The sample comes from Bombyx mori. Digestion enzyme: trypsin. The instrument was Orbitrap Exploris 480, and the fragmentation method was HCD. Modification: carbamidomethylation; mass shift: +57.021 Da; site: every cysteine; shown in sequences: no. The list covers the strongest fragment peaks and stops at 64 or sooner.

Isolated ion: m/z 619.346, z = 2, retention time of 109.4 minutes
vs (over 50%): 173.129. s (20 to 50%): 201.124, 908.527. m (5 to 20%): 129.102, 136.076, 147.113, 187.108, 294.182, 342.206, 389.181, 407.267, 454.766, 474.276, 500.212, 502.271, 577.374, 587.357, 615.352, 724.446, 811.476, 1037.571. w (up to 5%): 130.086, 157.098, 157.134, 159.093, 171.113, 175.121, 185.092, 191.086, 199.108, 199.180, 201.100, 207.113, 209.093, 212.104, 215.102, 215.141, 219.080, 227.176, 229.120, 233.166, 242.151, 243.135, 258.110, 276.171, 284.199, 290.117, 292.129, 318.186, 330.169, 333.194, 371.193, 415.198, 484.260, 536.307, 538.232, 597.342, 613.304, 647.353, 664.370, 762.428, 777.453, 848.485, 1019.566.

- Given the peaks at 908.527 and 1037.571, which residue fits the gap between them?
  Delta = 129.044; match: glutamate (E) (residue mass 129.043).

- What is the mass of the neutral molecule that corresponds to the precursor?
  First m/z − 1.00728, then × 2: 1236.677 Da.

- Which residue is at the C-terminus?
  Lysine (K).

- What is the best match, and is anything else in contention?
  1) SLEPSFGLLFK, 99%

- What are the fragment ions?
  147.11  y1
294.18  y2
407.27  y3
577.37  y5
724.45  y6
811.48  y7
908.53  y8
454.77  y8 2+
1037.57  y9
201.12  b2
330.17  b3
129.10  y1-H2O
130.09  y1-NH3
276.17  y2-H2O
1019.57  y9-H2O
173.13  a2
157.10  int(PS-CO)
171.11  int(GL)
185.09  int(PS)
199.18  int(LL-CO)
215.14  int(LE-CO)
227.18  int(LL)
243.14  int(LE)
284.20  int(GLL)
292.13  int(SFG)
389.18  int(PSFG)
502.27  int(PSFGL)
615.35  int(PSFGLL)

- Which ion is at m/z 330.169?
  The ion observed at m/z 330.169 is b3. It represents the first 3 residues (SLE), charge 1+.

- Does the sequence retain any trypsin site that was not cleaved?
  None present.

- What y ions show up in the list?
  y1, y2, y3, y5, y6, y7, y8 and y9.